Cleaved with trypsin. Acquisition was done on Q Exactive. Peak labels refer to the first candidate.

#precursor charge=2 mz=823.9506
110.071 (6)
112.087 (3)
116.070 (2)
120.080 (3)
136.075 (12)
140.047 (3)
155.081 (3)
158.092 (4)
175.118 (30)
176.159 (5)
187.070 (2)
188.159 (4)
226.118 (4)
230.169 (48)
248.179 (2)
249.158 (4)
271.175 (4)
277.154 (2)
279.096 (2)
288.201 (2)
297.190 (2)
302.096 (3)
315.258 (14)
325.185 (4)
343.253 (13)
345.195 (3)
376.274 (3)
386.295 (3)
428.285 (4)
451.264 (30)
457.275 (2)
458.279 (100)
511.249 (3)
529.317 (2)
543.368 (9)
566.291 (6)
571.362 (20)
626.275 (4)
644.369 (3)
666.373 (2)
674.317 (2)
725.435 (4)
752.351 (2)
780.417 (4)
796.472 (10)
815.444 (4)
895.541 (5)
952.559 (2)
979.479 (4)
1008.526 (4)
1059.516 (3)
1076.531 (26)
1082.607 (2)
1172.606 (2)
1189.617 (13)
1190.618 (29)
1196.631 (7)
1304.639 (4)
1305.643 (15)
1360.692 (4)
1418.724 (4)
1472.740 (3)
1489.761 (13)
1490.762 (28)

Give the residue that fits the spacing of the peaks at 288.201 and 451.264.
The observed gap, 163.063, agrees with the residue mass of tyrosine (Y), 163.063.

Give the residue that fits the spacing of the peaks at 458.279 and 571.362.
The separation is 113.083, consistent with leucine or isoleucine (L/I) at residue mass 113.084.

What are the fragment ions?
458.279 is b(2), 230.169 is cleaved tag, 451.264 is y(3), 175.118 is y(1), 1076.531 is y(10), 571.362 is b(3), 315.258 is a(1), 1189.617 is y(11), 343.253 is b(1), 136.075 is imm. Y, 796.472 is b(6), 543.368 is a(3), 1196.631 is b(10), 566.291 is y(4), 895.541 is b(7), 725.435 is b(5), 979.479 is y(9), 158.092 is y(1)-17, 325.185 is int(PGAV), 226.118 is int(PGA), 1304.639 is y(12), 271.175 is y(2)-17, 249.158 is int(YI-28), 302.096 is int(GED), 112.087 is imm. R-17, 155.081 is int(PG), 511.249 is int(PGAVGE), 752.351 is y(6), 277.154 is int(YI), 288.201 is y(2), 952.559 is b(8), 279.096 is int(DY), 187.070 is int(GE)

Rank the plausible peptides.
[+229.1629]-IDIPGAVGEDYIR
Certainty: almost certain, 99%

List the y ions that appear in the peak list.
y1, y2, y3, y4, y6, y9, y10, y11 and y12.

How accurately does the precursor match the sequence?
The m/z calculates to 823.9512, so the error is -0.7 ppm.

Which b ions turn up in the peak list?
b1, b2, b3, b5, b6, b7, b8 and b10.